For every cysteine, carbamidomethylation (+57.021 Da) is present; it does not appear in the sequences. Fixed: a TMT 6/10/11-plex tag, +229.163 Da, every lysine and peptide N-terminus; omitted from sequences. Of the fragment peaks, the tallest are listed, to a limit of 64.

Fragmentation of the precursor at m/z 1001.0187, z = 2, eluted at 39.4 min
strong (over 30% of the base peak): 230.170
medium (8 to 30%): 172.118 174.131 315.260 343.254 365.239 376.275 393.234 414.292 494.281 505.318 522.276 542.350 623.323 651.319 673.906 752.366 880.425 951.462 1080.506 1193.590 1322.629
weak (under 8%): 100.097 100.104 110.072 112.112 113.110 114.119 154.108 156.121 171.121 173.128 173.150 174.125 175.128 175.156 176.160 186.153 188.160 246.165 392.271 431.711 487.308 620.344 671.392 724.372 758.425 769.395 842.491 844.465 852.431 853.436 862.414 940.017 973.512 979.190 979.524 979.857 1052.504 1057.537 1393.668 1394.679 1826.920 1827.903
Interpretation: YLCRVEEM[Dioxidation]RQSLR - 0.30
Precursor neutral mass: 2000.023 Da
Interpreted peaks:
y7 951.462
y8 1080.506
b1 393.234
b12 1826.920
a1 365.239
tag ion 230.170

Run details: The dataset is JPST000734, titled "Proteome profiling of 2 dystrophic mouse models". Species: Mus musculus. Sample conditions: strain: C57BL/6 background; material: tibialis anterior muscle; health: mixed: healthy and Duchenne muscular dystrophy models; multiplexed genotypes: wild type, mdx, mdx52 (3 mice each); fraction: IEF fraction 22. The protein sample was treated with trypsin for digestion. Which instrument and fragmentation? Q Exactive and HCD.